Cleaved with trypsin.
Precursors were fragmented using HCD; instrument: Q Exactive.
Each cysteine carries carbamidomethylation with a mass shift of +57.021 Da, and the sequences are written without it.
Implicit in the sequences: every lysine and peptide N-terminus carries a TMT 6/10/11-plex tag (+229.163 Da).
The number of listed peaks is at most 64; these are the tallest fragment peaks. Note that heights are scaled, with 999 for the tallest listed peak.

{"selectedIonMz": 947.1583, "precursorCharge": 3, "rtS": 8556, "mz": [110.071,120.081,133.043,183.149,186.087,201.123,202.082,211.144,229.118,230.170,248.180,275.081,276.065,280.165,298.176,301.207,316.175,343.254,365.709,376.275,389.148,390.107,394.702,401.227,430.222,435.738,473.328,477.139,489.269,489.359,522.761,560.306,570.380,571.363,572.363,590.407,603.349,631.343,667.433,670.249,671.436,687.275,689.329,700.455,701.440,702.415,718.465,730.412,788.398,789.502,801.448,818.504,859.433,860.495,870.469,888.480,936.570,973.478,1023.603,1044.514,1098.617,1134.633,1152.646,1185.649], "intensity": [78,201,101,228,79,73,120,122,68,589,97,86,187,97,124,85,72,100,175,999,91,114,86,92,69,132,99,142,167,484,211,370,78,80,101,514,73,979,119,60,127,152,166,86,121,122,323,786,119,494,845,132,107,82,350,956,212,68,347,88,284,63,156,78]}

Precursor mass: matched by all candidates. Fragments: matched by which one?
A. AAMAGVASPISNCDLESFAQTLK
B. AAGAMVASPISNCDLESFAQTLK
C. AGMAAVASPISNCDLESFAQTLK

Pick C, AGMAAVASPISNCDLESFAQTLK.

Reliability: 99%
Annotated peaks: 376.28 is y1 +K | 489.36 is y2 +L | 590.41 is y3 +T | 718.47 is y4 +Q | 789.50 is y5 +A | 936.57 is y6 +F | 1023.60 is y7 +S | 1152.65 is y8 +E | 301.21 is b1 +A | 489.27 is b3 +GM | 560.31 is b4 +A | 631.34 is b5 +A | 730.41 is b6 +V | 801.45 is b7 +A | 888.48 is b8 +S | 1098.62 is b10 +PI | 1185.65 is b11 +S | 700.46 is y4-H2O | 701.44 is y4-NH3 | 1134.63 is y8-H2O | 870.47 is b8-H2O | 603.35 is a5 | 702.42 is a6 | 183.15 is internal-PI-CO | 201.12 is internal-IS | 202.08 is internal-SN | 211.14 is internal-PI | 229.12 is internal-DL | 275.08 is internal-NC | 276.07 is internal-CD | 280.17 is internal-SPI-H2O | 298.18 is internal-SPI | 389.15 is internal-CDL | 390.11 is internal-NCD | 477.14 is internal-SNCD | 687.28 is internal-PISNCD | 120.08 is immonium F | 133.04 is immonium C(cam) | 230.17 is whole tag